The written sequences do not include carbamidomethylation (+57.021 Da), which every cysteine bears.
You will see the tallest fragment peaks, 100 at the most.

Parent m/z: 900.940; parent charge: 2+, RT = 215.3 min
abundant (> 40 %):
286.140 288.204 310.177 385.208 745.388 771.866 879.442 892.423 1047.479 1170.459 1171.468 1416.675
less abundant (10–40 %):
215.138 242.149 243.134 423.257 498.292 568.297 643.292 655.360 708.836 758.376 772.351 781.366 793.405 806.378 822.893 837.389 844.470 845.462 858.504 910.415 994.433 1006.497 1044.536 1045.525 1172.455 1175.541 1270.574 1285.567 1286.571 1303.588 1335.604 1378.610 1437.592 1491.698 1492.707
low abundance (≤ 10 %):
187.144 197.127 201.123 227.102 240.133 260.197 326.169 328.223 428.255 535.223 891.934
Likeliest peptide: [Carbamyl]-IEVLQQHENEDIYK, 0.99
Modified residues: carbamylation on the N-terminus
Intensity explained: 51%
Protein match: Importin subunit alpha-4 (KPNA3, O00505)
Residues: 462-475
Protein's organism: Homo sapiens
Ions assigned: 310.177 -> y2 | 423.257 -> y3 | 781.366 -> y6 | 910.415 -> y7 | 1047.479 -> y8 | 1175.541 -> y9 | 1303.588 -> y10 | 1416.675 -> y11 | 708.836 -> y11(2+) | 758.376 -> y12(2+) | 822.893 -> y13(2+) | 286.140 -> b2 | 385.208 -> b3 | 498.292 -> b4 | 1378.610 -> b11 | 1491.698 -> b12 | 1285.567 -> y10-18 | 1286.571 -> y10-17 | 643.292 -> y10-18(2+) | 891.934 -> precursor-18(2+) | 892.423 -> precursor-17(2+) | 242.149 -> int(LQ) | 1492.707 -> b12 M+1

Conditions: The sample originates from Homo sapiens. Human cell lysate tryptic digest; online SCX (homemade column, salt steps 5–500 mM plus flow-through) to trap to 50 cm EASY-Spray C18 RP UHPLC, or 1D RP gradients 45–600 min; Q Exactive DDA. Experimental condition: material: cell lysate tryptic digest; method: 1D RP UHPLC-MS/MS, 480 min gradient. enzyme=trypsin. Note that fragmentation was by HCD.